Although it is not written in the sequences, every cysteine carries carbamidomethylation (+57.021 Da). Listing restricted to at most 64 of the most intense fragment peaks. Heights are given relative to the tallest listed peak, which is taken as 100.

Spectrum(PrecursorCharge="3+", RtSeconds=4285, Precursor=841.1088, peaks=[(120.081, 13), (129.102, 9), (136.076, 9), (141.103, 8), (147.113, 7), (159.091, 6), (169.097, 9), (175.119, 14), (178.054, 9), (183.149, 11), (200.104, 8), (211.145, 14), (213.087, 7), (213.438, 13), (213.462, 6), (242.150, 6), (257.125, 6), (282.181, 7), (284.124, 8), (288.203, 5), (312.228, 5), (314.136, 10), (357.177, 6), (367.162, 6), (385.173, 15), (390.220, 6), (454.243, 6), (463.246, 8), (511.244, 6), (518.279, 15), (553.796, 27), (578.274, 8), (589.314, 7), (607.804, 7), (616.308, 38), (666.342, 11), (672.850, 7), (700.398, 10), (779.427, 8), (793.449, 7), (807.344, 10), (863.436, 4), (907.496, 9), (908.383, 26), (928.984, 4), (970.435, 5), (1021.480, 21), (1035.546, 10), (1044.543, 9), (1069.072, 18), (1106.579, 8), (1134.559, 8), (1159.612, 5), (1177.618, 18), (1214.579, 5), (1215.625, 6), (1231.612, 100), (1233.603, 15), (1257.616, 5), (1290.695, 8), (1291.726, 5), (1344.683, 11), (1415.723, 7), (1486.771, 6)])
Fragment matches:
- 175.119: y1 +R
- 463.246: y3 +CK
- 578.274: y4 +D
- 807.344: y6 +ND
- 908.383: y7 +T
- 1021.480: y8 +L
- 511.244: y8²⁺
- 1134.559: y9 +L
- 1231.612: y10 +P
- 616.308: y10²⁺
- 1344.683: y11 +L
- 672.850: y11²⁺
- 1415.723: y12 +A
- 1486.771: y13 +A
- 1069.072: y19²⁺
- 169.097: b2 +AP
- 284.124: b3 +D
- 385.173: b4 +T
- 666.342: b7 +PAL
- 779.427: b8 +L
- 907.496: b9 +Q
- 1035.546: b10 +Q
- 1106.579: b11 +A
- 1177.618: b12 +A
- 1290.695: b13 +L
- 1214.579: y10-NH3
- 607.804: y10-NH3²⁺
- 863.436: y15-NH3²⁺
- 367.162: b4-H2O
- 1159.612: b12-H2O
- 141.103: a2
- 357.177: a4
- 183.149: internal LP-CO
- 200.104: internal QA
- 211.145: internal LP
- 213.087: internal PD
- 242.150: internal LQ
- 257.125: internal QQ
- 282.181: internal PAL
- 314.136: internal PDT
Ranking:
- APDTPALLQQAALPLLTNDDCKR (prob. 90%)
- PADTPALLQQAALPLLTNDDCKR (prob. 5%)
The peaks leave doubt about the order of one residue pair.
Precursor error: +1.6 ppm; Explained intensity: 71%; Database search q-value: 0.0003; Protein match: chymotrypsin (ctrb.1, Q7SX97); Position in protein: 166-188; Organism: Danio rerio; Cleavage: one end was not made by the enzyme

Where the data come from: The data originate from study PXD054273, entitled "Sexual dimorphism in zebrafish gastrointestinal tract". The material is from Danio rerio. The sample: material: gastrointestinal tract. Proteins were digested with trypsin. Data were collected with HCD fragmentation on Q Exactive HF.